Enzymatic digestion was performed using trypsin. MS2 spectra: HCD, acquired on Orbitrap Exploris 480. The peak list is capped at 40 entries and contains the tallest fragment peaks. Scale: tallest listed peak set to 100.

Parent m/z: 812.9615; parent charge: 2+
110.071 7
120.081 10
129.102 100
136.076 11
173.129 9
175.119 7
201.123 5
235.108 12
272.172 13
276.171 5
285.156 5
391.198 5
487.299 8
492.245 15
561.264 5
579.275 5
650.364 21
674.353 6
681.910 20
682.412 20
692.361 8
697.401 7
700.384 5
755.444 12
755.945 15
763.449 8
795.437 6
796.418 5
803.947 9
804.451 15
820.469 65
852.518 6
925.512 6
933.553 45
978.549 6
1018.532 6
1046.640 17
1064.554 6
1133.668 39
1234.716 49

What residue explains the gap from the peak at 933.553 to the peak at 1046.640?
It works out to 113.087, which fits leucine or isoleucine (L/I) (residue mass 113.084).

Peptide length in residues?
14 amino acid residues.

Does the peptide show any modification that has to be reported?
The answer is no.

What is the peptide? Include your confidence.
1) DFKTSLLGIYSKPR: 99%

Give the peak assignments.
{"immonium F": 120.081, "immonium Y": 136.076, "internal-SL-CO": 173.129, "y1": 175.119, "internal-SL": 201.123, "a2": 235.108, "y2": 272.172, "internal-FK": 276.171, "b3": 391.198, "y4": 487.299, "b4": 492.245, "b5-H2O": 561.264, "b5": 579.275, "y5": 650.364, "b6-H2O": 674.353, "y12^2": 681.910, "y12^2+i": 682.412, "b6": 692.361, "y13^2": 755.444, "y13^2+i": 755.945, "y6": 763.449, "precursor-H2O^2": 803.947, "precursor-NH3^2": 804.451, "y7": 820.469, "y8": 933.553, "y9": 1046.640, "y10": 1133.668, "y11": 1234.716}